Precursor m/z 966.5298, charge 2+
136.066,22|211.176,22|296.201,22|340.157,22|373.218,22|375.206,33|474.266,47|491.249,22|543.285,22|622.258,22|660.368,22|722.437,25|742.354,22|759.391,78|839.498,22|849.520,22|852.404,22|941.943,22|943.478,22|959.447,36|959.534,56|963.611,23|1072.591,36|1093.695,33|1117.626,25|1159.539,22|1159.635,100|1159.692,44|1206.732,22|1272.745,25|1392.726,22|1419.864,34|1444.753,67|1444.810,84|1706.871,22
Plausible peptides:
1) GFIGIDGISLTVGEVTPTR (fairly high, 90%)
Precursor error: +4.5 ppm
Bonds covered: 8 of 18
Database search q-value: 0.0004
Source protein: Riboflavin synthase (ribC, P0AFU8)
Residues: 138-156
Taxon: Escherichia coli
Marked peaks: y3+ 373.22, b4+ 375.21, y4+ 474.27, y7+ 759.39, y9+ 959.53, y10+ 1072.59, y11+ 1159.64, y14+ 1444.75

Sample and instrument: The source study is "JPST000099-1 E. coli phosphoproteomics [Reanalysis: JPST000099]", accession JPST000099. The sample comes from Escherichia coli. The sample: extract: phosphopeptide enrichment. Proteins were proteolysed with trypsin. The mass spectrometer was TripleTOF 5600.